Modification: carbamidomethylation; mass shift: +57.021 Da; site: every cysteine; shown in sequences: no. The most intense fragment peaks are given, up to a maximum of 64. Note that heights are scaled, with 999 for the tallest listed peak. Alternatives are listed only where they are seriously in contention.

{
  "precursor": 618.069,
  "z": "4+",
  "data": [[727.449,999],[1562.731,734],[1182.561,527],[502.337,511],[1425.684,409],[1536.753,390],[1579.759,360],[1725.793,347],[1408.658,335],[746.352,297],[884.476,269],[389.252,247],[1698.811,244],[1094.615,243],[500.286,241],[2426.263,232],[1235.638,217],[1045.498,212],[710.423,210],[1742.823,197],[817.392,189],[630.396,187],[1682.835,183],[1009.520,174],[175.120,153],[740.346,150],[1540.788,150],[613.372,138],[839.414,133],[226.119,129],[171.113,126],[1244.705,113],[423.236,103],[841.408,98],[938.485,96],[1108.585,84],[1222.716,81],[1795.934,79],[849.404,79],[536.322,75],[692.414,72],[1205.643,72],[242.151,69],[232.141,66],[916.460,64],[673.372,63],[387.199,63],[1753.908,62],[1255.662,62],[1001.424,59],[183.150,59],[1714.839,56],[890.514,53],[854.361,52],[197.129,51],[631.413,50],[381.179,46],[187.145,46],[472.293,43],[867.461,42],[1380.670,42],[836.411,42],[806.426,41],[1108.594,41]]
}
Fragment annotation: y6 727.449 | b13-NH3 1562.731 | b10 1182.561 | y4 502.337 | b13 1579.759 | b14-NH3 1725.793 | b12 1408.658 | b6 746.352 | y3 389.252 | b4 500.286 | b9 1045.498 | y6-NH3 710.423 | b14 1742.823 | b7 817.392 | y5 630.396 | y1 175.120 | y5-NH3 613.372 | internal PQ 226.119 | internal AV 171.113 | internal QL 242.151 | b8 916.460 | b3 387.199 | y7 890.514 | a4 472.293 | a12 1380.670
Ranking:
1) RETLMDAVEHPEK[Carbamyl]YPQLTIR 0.90
Mods: carbamylation on K13
Theoretical neutral mass: 2468.2482 Da
Explained intensity: 59%
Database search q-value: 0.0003
From protein: Autonomous glycyl radical cofactor (grcA, A0A7H8UED2)
Position in protein: 80-99
Neutral mass: 2468.247 Da
Order taken from the database: R1-T3, M5-D6, P11-E12, T18-I19

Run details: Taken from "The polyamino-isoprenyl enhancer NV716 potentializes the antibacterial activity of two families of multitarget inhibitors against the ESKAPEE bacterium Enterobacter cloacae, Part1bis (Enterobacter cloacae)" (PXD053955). The sample originates from Enterobacter cloacae. Sample conditions: strain: ATCC 23355; material: cell lysate; extract: streptavidin enrichment of click-labelled proteins. Protease: trypsin. Which instrument? Q Exactive Plus. Note that fragments of known charge are reported as if singly charged.